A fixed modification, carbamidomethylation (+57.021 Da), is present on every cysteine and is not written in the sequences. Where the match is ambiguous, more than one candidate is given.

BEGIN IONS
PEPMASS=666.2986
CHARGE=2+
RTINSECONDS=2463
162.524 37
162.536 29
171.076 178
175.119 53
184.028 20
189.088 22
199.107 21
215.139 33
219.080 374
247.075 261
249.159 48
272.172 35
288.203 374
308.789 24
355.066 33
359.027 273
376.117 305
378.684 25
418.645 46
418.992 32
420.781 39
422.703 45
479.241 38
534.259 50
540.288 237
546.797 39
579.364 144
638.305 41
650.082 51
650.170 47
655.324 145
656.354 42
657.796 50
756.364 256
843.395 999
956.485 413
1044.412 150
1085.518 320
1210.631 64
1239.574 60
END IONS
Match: DMELSTDHDLR
Certainty: secure
Molecular formula: C53H86N16O22S
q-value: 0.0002
Precursor neutral mass: 1330.583 Da
Fragment ions: {"171.076": "internal ST-H2O", "175.119": "y1+", "189.088": "internal ST", "219.080": "a2+", "247.075": "b2+", "288.203": "y2+", "376.117": "b3+", "378.684": "y6++", "534.259": "y9-H2O++", "540.288": "y4+", "655.324": "y5+", "756.364": "y6+", "843.395": "y7+", "956.485": "y8+", "1085.518": "y9+"}

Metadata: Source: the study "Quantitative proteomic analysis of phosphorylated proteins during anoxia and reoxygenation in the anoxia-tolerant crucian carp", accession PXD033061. Species sampled: Carassius carassius. Sample conditions: material: brain; extract: phosphopeptides (TiO2 enrichment). Digested with trypsin. Instrument = Q Exactive.